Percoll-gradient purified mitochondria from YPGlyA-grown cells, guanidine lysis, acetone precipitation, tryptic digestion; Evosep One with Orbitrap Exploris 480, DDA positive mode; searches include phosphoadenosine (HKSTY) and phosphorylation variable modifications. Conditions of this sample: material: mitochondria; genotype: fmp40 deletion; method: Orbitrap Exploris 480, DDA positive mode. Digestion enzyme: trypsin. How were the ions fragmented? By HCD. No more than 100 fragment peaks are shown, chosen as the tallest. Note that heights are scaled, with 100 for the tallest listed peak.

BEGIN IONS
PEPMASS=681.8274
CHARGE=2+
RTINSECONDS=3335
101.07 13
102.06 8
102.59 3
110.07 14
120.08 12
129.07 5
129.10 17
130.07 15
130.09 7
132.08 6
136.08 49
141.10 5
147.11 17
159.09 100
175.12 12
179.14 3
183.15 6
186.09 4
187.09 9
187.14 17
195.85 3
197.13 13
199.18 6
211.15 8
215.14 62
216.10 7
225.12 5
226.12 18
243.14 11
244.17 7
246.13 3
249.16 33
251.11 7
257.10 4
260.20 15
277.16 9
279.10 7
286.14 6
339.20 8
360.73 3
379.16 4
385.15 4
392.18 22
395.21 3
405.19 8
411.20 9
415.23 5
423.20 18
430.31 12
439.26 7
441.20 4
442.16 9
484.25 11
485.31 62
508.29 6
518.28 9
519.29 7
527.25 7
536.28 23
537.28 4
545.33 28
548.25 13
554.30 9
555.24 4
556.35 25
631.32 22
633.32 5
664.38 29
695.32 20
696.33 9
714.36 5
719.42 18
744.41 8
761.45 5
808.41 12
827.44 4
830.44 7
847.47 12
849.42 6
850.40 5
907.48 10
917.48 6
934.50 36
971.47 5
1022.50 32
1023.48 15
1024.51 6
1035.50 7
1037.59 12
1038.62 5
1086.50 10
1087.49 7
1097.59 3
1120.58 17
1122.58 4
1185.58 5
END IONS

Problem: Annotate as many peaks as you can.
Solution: y1 +R 175.12 | y4 +PM(+15.99)E 548.25 | y5 +F 695.32 | y6 +I 808.41 | y7 +Y 971.47 | y8 +D 1086.50 | b2 +IY 277.16 | b3 +D 392.18 | b4 +Y 555.24 | y4-64 484.25 | y5-64 631.32 | y6-64 744.41 | y7-64 907.48 | y8-64 1022.50 | a2 249.16 | a4 527.25 | immonium E 102.06 | immonium F 120.08 | immonium Y 136.08

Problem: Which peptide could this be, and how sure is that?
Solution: IYDYIFPM(+15.99)ER (confident)

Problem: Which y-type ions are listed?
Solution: y1, y4, y5, y6, y7 and y8.

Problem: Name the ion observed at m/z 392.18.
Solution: That's b3 at m/z 392.18, in other words the first 3 residues (IYD), charge 1+.

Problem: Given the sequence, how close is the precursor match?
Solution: m/z calculated: 681.8236. Resulting error: +5.6 ppm.

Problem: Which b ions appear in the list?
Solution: b2, b3 and b4.